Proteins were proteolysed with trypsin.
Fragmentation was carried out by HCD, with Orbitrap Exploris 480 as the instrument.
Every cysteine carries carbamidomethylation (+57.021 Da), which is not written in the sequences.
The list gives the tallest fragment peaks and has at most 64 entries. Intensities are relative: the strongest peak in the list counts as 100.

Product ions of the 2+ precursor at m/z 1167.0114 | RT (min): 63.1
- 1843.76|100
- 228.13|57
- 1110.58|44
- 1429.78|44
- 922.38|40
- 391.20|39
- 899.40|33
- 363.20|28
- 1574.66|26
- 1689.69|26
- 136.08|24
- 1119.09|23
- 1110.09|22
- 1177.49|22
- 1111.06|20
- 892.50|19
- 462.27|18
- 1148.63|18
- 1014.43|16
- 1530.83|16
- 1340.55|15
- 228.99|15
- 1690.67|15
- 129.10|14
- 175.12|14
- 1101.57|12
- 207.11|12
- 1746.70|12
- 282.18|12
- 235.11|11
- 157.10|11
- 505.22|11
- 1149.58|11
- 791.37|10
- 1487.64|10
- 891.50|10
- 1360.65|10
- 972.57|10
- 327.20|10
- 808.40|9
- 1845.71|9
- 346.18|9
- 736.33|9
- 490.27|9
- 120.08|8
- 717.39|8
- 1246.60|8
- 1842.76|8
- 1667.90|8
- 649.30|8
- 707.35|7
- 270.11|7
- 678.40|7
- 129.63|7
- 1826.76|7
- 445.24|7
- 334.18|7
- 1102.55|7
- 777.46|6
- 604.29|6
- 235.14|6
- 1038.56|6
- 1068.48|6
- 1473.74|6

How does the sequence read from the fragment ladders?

Neutral mass 2332.008 Da (precursor m/z 1167.0114, 2+).

The y ions, taken from the C-terminus, build up from water plus a proton (19.018):
y1 175.12: +156.10 = R
y? 649.30: +474.18 = a gap of unknown composition
y? 736.33: +87.03 = S
y? 899.40: +163.07 = Y
y? 1014.43: +115.03 = D
y? 1177.49: +163.06 = Y
y? 1340.55: +163.06 = Y
y? 1487.64: +147.09 = F
y? 1574.66: +87.02 = S
y? 1689.69: +115.03 = a gap consistent with D
y? 1746.70: +57.01 = G
y? 1843.76: +97.06 = P
Gap from the last y ion to MH+: 489.26 = a gap of unknown composition

Reading from the N-terminal end, the b series starts at a proton (1.007):
b? 157.10: +156.09 = a gap consistent with R, or G + V
b? 228.13: +71.03 = A
b? 391.20: +163.07 = Y
b? 490.27: +99.07 = V

Together the steps give <156.09>AYVPG<115.03>SFYYDYS<474.18>R, with each open stretch written as its mass.

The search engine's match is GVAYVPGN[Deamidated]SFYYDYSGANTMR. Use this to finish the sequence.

Gap 156.09 -> GV (156.090)
Gap 115.03 -> N[Deamidated] (115.027)
Gap 474.18 -> GANTM (474.190)
The whole peptide comes to 2332.011 Da, against 2332.008 measured.

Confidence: 99%
Peaks accounted for:
1843.76  y16+
228.13  b3+
922.38  y16++
391.20  b4+
899.40  y8+
363.20  a4+
1574.66  y13+
1689.69  y14+
136.08  immonium Y
1177.49  y10+
462.27  a5+
1014.43  y9+
1340.55  y11+
129.10  a2+
175.12  y1+
207.11  int(AY-CO)
1746.70  y15+
235.11  int(AY)
157.10  b2+
1487.64  y12+
736.33  y7+
490.27  b5+
120.08  immonium F
649.30  y6+
270.11  int(PGN[Deamidated])
334.18  int(VAY)